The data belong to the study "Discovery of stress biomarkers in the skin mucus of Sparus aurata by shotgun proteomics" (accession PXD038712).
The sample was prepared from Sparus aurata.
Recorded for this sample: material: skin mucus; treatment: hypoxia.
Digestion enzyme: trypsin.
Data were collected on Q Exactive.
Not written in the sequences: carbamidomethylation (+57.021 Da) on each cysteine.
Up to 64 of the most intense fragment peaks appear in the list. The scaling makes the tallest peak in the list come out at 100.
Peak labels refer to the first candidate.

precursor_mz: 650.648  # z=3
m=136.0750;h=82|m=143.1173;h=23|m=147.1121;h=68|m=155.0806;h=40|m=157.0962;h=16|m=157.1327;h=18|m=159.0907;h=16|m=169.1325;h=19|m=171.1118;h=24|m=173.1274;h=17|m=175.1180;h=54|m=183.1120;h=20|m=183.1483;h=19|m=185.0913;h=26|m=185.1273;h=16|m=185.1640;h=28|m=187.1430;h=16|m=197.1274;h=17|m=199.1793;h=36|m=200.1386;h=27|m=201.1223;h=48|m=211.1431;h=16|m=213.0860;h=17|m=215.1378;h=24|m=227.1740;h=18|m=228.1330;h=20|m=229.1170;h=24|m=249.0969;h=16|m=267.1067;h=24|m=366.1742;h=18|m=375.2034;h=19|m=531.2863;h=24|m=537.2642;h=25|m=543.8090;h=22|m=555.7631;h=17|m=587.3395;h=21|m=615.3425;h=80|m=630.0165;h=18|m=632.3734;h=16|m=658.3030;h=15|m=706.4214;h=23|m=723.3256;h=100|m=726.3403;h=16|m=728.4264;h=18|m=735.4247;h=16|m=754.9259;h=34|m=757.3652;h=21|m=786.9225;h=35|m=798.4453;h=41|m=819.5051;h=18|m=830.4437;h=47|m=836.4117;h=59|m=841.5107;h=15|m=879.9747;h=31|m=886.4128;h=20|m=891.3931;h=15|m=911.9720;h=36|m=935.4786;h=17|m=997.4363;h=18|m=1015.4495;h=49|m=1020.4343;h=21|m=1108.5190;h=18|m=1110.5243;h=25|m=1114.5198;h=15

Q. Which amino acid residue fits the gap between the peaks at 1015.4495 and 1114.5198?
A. The gap amounts to 99.0703; the matching residue is valine (V) at residue mass 99.0684.

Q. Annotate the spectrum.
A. y1 147.11; y4 537.26; y6 723.33; y7 836.41; y8 935.48; b2 185.09; b6 658.30; b7 757.37; b8 886.41; b9 1015.45; b10 1114.52; b9-H2O 997.44; a2 157.10

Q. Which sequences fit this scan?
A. SPTKDEVEEVIGEFQDK
Confidence: near certain

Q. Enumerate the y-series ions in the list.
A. y1, y4, y6, y7 and y8.

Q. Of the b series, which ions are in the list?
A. b2, b6, b7, b8, b9 and b10.

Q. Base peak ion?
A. The peak at m/z 723.3256 is assigned to y6, which represents the last 6 residues (GEFQDK), charge 1+.